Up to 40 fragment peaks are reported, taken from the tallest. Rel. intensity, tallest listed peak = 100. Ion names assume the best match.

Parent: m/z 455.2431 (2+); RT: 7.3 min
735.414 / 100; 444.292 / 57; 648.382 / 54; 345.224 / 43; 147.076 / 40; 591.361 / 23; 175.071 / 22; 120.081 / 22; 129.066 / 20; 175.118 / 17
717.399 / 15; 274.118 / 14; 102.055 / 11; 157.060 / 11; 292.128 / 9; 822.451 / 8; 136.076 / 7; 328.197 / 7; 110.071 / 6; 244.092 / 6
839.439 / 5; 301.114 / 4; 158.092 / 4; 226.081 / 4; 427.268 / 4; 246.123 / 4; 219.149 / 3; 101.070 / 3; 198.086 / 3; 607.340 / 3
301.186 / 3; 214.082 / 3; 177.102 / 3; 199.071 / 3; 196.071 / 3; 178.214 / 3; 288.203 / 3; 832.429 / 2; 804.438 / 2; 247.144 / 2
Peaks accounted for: 175.118 y1 +R | 288.203 y2 +L | 345.224 y3 +G | 444.292 y4 +V | 591.361 y5 +F | 648.382 y6 +G | 735.414 y7 +S | 822.451 y8 +S | 175.071 b2 +SS | 158.092 y1-NH3 | 328.197 y3-NH3 | 427.268 y4-NH3 | 717.399 y7-H2O | 804.438 y8-H2O | 157.060 b2-H2O | 244.092 b3-H2O | 301.114 b4-H2O | 147.076 a2 | 219.149 int. FV-CO | 247.144 int. FV | 274.118 int. SGF-H2O | 292.128 int. SGF | 120.081 imm(F)
What it could be:
1. SSSGFVGLR (confident)
Molecular formula: C39H64N12O13; Monoisotopic mass: 908.4716 Da; Matched intensity: 84%; Bond coverage: 8 of 8; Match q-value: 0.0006; Precursor neutral mass: 908.472 Da

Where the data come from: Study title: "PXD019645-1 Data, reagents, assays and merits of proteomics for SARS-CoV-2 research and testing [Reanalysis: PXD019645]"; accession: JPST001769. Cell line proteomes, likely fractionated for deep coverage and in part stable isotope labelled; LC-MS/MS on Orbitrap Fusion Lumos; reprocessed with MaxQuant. Protease used: trypsin. Instrument used: Orbitrap Fusion Lumos.